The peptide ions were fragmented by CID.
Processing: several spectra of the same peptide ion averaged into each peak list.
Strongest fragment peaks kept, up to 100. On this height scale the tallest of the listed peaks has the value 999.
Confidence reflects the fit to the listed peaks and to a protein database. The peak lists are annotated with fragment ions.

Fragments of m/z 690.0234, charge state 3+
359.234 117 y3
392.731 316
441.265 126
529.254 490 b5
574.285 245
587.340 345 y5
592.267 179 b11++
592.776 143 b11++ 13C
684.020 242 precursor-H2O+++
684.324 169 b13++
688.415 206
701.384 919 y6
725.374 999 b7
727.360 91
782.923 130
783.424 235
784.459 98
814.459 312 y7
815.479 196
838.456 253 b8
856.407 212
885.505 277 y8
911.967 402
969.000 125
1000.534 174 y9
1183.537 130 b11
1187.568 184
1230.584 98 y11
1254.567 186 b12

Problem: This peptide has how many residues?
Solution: The peptide is 19 residues long.

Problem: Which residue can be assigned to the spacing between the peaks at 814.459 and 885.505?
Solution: Difference 71.046, in line with alanine (A) (residue mass 71.037).

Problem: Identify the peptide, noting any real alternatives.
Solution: KEEAAPVLDDDALNDILAR
Confidence in the match: 99%
Lower-ranked matches: nothing close